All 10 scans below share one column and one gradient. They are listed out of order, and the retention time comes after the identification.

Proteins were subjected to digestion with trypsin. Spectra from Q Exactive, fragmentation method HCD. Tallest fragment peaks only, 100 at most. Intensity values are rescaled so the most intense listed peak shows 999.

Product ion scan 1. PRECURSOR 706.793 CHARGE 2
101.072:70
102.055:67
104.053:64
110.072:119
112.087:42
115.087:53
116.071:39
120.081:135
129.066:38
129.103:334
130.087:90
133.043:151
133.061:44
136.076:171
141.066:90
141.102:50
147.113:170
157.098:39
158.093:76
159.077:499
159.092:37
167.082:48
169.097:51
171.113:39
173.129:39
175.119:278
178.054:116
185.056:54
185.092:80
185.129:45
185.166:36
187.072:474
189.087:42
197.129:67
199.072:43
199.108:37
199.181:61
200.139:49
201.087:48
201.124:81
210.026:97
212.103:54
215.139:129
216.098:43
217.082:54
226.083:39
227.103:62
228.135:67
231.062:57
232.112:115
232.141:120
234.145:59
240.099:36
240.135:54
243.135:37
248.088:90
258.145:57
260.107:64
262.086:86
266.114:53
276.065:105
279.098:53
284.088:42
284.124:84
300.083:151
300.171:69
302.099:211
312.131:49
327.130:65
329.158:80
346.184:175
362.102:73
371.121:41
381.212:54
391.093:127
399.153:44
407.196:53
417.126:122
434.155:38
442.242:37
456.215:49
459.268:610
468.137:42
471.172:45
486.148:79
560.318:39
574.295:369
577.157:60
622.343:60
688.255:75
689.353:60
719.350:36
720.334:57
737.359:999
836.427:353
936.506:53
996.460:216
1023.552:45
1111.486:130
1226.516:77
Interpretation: DADDC[Carbamidomethyl]VYDLNGR
Conf.: 99%
Peak identities:
  737.359 y6
  459.268 y4
  159.077 a2
  187.072 b2
  574.295 y5
  836.427 y7
  175.119 y1
  996.460 y8
  302.099 b3
  346.184 y3
  136.076 immonium Y
  133.043 immonium C(cam)
  1111.486 y9
  391.093 internal-DDC[Carbamidomethyl]
  417.126 b4
  232.141 y2
  232.112 internal-C[Carbamidomethyl]V-CO
  276.065 internal-DC[Carbamidomethyl]
  329.158 y3-NH3
  1226.516 y10
  158.093 y1-NH3
  228.135 internal-LN
  260.107 internal-C[Carbamidomethyl]V
  577.157 b5
  231.062 internal-DD
  720.334 y6-NH3
  279.098 internal-YD
  200.139 internal-LN-CO
  112.087 immonium R-NH3
  284.088 b3-H2O
  442.242 y4-NH3
  719.350 y6-H2O
Retention time: 58.6 min

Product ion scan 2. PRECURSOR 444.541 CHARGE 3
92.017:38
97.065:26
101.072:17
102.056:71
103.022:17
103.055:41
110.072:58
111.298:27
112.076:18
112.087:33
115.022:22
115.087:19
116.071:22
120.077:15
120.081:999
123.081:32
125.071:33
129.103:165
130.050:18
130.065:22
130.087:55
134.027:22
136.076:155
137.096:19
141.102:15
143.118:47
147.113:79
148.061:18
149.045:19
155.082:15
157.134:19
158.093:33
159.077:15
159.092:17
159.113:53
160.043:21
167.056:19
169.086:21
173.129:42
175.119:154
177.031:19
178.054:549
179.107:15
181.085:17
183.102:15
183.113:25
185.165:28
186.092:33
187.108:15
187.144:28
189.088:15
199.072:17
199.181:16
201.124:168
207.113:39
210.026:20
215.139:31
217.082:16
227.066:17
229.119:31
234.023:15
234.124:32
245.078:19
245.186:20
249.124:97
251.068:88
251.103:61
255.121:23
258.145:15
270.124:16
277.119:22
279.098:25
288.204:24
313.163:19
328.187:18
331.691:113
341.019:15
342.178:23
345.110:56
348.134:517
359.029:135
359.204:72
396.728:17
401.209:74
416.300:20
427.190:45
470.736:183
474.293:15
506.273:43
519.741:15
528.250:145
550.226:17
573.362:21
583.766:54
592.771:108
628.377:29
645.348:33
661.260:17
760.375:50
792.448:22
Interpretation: FEDYDRFPSR
Conf.: 99%
Peak identities:
  120.081 immonium F
  470.736 y7++
  136.076 immonium Y
  175.119 y1
  528.250 y8++
  331.691 y5++
  592.771 y9++
  249.124 a2
  359.204 y3
  102.056 immonium E
  583.766 y9-H2O++
  760.375 y6-NH3
  506.273 y4
  112.087 immonium R-NH3
  645.348 y5-NH3
  158.093 y1-NH3
  342.178 y3-NH3
  277.119 b2
  550.226 internal-DYDR
  519.741 y8-NH3++
Retention time: 77.9 min

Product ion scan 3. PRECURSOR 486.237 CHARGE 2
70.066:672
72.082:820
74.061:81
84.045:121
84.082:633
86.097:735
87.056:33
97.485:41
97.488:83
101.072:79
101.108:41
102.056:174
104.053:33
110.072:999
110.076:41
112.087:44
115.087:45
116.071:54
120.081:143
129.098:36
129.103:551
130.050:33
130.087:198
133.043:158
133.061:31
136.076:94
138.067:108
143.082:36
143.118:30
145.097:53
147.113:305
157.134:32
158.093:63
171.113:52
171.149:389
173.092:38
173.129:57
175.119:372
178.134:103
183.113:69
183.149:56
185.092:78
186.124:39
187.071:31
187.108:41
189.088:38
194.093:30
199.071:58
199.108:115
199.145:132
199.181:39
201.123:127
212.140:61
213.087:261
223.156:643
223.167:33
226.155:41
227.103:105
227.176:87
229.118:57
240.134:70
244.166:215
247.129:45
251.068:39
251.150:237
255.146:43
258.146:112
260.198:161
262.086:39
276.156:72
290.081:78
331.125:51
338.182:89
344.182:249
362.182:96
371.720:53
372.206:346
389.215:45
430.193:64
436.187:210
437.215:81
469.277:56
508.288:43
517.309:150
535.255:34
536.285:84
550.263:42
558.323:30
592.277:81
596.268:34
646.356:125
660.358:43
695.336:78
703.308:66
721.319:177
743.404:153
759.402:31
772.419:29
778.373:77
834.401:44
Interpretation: HIEGVC[Carbamidomethyl]EK
Conf.: 99%
Peak identities:
  110.072 immonium H
  72.082 immonium V
  86.097 immonium L/I
  223.156 a2
  84.082 immonium K-NH3
  129.103 y1-H2O
  147.113 y1
  251.150 b2
  436.187 y3
  130.087 y1-NH3
  721.319 y6
  102.056 immonium E
  133.043 immonium C(cam)
  84.045 immonium E-H2O
  258.146 y2-H2O
  362.182 b3-H2O
  536.285 b5
  592.277 y5
  437.215 b4
  276.156 y2
  703.308 y6-H2O
  834.401 y7
  508.288 a5
  101.108 immonium K
  535.255 y4
Retention time: 45.4 min

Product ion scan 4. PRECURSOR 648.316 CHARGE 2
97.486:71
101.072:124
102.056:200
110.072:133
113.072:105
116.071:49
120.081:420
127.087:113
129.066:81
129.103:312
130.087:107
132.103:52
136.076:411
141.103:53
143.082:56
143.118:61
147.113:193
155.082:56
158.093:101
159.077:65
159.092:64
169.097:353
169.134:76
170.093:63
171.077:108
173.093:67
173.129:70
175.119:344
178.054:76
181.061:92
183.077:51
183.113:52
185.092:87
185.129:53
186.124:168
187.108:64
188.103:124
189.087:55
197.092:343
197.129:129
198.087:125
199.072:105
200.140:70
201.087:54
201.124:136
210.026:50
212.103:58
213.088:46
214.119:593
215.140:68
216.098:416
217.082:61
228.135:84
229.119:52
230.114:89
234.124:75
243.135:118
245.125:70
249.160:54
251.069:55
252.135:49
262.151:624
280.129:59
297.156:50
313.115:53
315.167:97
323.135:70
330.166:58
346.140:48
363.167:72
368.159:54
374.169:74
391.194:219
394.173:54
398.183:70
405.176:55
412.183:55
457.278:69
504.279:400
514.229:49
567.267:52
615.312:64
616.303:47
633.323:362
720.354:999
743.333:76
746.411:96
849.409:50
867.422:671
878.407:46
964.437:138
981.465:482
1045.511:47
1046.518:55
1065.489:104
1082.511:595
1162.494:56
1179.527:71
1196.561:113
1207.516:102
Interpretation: VNTNFSELESR
Conf.: 99%
Peak identities:
  720.354 y6
  867.422 y7
  262.151 y2
  1082.511 y9
  214.119 b2
  981.465 y8
  120.081 immonium F
  216.098 internal-NT
  504.279 y4
  633.323 y5
  175.119 y1
  197.092 b2-NH3
  391.194 y3
  102.056 immonium E
  186.124 a2
  964.437 y8-NH3
  198.087 internal-NT-H2O
  188.103 internal-NT-CO
  243.135 internal-EL
  1196.561 y10
  199.072 internal-SE-H2O
  1065.489 y9-NH3
  158.093 y1-NH3
  315.167 b3
  374.169 y3-NH3
  363.167 internal-TNF
  1179.527 y10-NH3
  245.125 y2-NH3
  215.140 internal-EL-CO
  615.312 y5-H2O
  217.082 internal-SE
  330.166 internal-SEL
  412.183 b4-NH3
  189.087 internal-SE-CO
  849.409 y7-H2O
  297.156 b3-H2O
Retention time: 62.1 min

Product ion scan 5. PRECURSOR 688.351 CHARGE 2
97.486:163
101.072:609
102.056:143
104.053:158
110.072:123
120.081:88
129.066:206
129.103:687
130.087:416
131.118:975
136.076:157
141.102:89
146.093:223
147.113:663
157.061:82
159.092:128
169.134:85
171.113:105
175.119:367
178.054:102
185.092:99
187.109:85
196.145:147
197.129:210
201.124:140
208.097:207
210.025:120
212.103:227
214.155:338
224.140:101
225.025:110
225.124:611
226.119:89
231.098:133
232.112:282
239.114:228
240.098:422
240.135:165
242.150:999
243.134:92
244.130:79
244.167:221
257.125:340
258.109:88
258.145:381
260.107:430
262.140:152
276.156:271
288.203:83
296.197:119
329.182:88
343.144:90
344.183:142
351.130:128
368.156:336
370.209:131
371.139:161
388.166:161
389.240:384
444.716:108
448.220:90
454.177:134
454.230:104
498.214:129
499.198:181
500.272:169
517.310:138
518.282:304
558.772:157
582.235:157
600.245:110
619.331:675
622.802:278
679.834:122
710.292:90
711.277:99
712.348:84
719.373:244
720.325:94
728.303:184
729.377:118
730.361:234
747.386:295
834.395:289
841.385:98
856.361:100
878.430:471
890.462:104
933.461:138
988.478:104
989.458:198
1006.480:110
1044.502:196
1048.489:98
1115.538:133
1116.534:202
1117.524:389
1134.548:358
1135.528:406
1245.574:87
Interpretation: IQQQMQTELEK
Conf.: 99%
Peak identities:
  242.150 b2
  129.103 y1-H2O
  619.331 y5
  147.113 y1
  225.124 b2-NH3
  101.072 immonium Q
  878.430 y7
  260.107 internal-QM
  130.087 y1-NH3
  1117.524 y9-NH3
  389.240 y3
  258.145 y2-H2O
  1134.548 y9
  257.125 internal-QQ
  214.155 a2
  518.282 y4
  747.386 y6
  232.112 internal-QM-CO
  622.802 y10-H2O++
  276.156 y2
  730.361 y6-NH3
  1116.534 y9-H2O
  989.458 y8-NH3
  500.272 y4-H2O
  388.166 internal-QQM
  104.053 immonium M
  558.772 y9-H2O++
  102.056 immonium E
  344.183 internal-TEL
  231.098 internal-TE
  370.209 b3
  679.834 precursor-NH3++
  729.377 y6-H2O
  1006.480 y8
  988.478 y8-H2O
  224.140 b2-H2O
  841.385 b7-NH3
  243.134 internal-EL
  1245.574 y10-NH3
Retention time: 49.1 min

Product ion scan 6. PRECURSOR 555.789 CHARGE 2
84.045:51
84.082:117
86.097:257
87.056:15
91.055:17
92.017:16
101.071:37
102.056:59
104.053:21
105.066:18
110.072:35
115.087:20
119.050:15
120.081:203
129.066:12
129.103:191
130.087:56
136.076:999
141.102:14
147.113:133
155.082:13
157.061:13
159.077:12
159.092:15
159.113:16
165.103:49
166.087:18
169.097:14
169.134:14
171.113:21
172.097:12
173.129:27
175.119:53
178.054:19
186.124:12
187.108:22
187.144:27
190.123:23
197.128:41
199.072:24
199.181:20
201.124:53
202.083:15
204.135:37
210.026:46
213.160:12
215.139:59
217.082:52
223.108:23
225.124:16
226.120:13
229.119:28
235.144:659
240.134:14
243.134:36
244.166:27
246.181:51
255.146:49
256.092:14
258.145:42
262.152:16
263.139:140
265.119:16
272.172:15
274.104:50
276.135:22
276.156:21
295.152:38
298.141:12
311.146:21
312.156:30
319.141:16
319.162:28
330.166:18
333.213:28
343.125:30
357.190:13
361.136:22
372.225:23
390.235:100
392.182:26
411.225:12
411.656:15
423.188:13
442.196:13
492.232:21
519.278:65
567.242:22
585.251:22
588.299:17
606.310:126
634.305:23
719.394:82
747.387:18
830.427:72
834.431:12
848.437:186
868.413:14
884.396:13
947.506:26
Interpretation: YVELSEGSVK
Conf.: 99%
Peak identities:
  136.076 immonium Y
  235.144 a2
  86.097 immonium L/I
  129.103 y1-H2O
  848.437 y8
  263.139 b2
  147.113 y1
  606.310 y6
  84.082 immonium K-NH3
  390.235 y4
  719.394 y7
  830.427 y8-H2O
  519.278 y5
  102.056 immonium E
  215.139 internal-EL-CO
  130.087 y1-NH3
  201.124 internal-LS
  217.082 internal-SE
  84.045 immonium E-H2O
  246.181 y2
  274.104 internal-SEG
  243.134 internal-EL
  312.156 internal-ELS-H2O
  229.119 internal-VE
  333.213 y3
  173.129 internal-LS-CO
  947.506 y9
  392.182 b3
  199.072 internal-SE-H2O
  372.225 y4-H2O
  361.136 internal-SEGS
  187.108 internal-SV
  330.166 internal-ELS
  588.299 y6-H2O
  159.113 internal-SV-CO
  225.124 internal-EL-H2O
  256.092 internal-SEG-H2O
  169.097 internal-SV-H2O
Retention time: 52.6 min

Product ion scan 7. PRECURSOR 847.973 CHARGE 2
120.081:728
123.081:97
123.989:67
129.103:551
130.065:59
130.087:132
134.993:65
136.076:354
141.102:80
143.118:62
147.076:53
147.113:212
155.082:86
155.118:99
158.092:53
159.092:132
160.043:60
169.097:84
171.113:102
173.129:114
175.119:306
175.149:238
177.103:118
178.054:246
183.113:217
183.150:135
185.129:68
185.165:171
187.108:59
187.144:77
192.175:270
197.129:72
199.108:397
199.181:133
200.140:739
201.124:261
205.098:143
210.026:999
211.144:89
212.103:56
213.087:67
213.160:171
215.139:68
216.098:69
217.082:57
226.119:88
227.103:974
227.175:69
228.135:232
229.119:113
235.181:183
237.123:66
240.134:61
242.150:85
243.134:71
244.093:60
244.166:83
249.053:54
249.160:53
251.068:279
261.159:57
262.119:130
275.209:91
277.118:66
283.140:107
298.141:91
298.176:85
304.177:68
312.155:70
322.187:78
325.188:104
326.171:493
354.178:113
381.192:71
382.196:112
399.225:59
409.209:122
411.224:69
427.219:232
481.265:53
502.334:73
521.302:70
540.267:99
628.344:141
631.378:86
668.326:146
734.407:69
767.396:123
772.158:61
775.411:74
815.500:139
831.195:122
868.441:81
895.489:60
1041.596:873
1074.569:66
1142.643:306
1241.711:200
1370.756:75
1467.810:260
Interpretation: NLPEVTPEALEQVKK
Conf.: 99%
Peak identities:
  1041.596 y9
  200.140 a2
  129.103 y1-H2O
  326.171 internal-PEV
  1142.643 y10
  1467.810 y13
  228.135 b2
  427.219 internal-PEVT
  147.113 y1
  1241.711 y11
  668.326 internal-PEALEQ
  815.500 y7
  130.087 y1-NH3
  325.188 b3
  540.267 internal-PEALE
  298.141 internal-PEA
  275.209 y2
  631.378 y5
  298.176 internal-VTP
  1370.756 y12
  502.334 y4
  521.302 y9++
  734.407 y13++
  411.224 internal-PEAL
Retention time: 102.1 min

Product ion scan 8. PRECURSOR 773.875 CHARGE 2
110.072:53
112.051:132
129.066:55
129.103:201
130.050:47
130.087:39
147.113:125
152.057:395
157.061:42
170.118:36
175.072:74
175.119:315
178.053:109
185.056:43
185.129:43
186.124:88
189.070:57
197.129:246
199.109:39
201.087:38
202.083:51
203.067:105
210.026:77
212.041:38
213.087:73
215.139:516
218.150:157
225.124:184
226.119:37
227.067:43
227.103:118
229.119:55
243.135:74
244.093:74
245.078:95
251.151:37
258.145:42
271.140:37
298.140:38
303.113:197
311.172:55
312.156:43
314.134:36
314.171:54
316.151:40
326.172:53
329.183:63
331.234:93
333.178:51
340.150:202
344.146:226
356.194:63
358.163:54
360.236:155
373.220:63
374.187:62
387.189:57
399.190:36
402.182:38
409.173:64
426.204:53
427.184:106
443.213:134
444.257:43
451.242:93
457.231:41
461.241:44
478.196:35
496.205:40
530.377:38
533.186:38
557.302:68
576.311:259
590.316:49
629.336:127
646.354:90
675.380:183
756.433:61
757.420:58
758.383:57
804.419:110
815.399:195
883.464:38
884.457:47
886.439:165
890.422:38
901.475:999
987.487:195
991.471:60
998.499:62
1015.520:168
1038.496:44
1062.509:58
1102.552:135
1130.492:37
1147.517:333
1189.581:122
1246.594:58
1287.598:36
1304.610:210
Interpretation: EIDSSNPEVSEGKR
Conf.: 99%
Peak identities:
  901.475 y8
  215.139 a2
  175.119 y1
  576.311 y5
  1304.610 y12
  340.150 b3-H2O
  225.124 b2-H2O
  675.380 y6
  1015.520 y9
  360.236 y3
  1102.552 y10
  1189.581 y11
  804.419 y7
  427.184 b4-H2O
  451.242 y8++
  243.135 b2
  998.499 y9-NH3
  358.163 b3
  326.172 internal-PEV
  884.457 y8-NH3
  316.151 internal-IDS
  883.464 y8-H2O
  298.140 internal-IDS-H2O
Retention time: 40.9 min

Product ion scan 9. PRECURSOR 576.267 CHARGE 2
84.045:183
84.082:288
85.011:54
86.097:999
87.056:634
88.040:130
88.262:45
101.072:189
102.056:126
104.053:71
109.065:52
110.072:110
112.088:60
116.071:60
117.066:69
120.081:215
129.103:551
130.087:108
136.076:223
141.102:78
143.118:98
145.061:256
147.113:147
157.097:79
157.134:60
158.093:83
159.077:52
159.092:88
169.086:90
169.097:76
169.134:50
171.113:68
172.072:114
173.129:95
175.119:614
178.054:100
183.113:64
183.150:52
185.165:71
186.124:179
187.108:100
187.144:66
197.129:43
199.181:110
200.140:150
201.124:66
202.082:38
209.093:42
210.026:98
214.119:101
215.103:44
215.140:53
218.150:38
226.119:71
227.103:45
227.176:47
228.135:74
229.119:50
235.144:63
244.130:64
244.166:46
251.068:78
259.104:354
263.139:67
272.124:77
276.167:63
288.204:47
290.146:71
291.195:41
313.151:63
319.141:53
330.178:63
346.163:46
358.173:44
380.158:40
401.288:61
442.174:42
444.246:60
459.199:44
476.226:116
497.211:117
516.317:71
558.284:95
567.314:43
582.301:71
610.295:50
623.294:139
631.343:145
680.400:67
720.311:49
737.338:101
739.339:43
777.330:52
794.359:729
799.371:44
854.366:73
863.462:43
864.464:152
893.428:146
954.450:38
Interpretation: SGNVGNFWDR
Conf.: 99%
Peak identities:
  794.359 y6
  87.056 immonium N
  175.119 y1
  259.104 b3
  145.061 b2
  120.081 immonium F
  893.428 y7
  623.294 y4
  88.040 immonium D
  476.226 y3
  737.338 y5
  159.092 immonium W
  158.093 y1-NH3
  290.146 y2
  117.066 a2
  330.178 a4
  112.088 immonium R-NH3
  319.141 internal-GNF
  777.330 y6-NH3
  720.311 y5-NH3
  358.173 b4
  459.199 y3-NH3
Retention time: 72.3 min

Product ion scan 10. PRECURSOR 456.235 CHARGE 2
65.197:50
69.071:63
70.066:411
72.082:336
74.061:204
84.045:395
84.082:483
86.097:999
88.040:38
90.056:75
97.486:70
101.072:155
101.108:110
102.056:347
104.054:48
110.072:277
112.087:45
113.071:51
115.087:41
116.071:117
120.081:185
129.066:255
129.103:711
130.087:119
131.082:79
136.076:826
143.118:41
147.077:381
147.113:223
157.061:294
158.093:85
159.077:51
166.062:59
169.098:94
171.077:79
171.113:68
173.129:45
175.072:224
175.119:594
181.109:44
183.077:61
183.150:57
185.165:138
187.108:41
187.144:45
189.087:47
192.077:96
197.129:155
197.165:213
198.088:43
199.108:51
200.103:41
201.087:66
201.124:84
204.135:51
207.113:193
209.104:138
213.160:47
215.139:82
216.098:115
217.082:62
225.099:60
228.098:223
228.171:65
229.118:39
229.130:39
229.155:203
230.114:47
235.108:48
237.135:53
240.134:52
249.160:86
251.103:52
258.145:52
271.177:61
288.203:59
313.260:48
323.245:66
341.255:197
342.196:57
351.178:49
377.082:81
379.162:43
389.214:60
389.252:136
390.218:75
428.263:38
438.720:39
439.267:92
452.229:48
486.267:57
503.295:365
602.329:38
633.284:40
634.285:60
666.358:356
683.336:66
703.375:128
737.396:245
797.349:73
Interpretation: SSAYNTIR
Conf.: 99%
Peak identities:
  86.097 immonium L/I
  136.076 immonium Y
  175.119 y1
  147.077 a2
  503.295 y4
  666.358 y5
  157.061 b2-H2O
  737.396 y6
  175.072 b2
  228.098 b3-H2O
  74.061 immonium T
  389.252 y3
  158.093 y1-NH3
  271.177 y2-NH3
  288.203 y2
  486.267 y4-NH3
  112.087 immonium R-NH3
  379.162 internal-YNT
Retention time: 40.4 min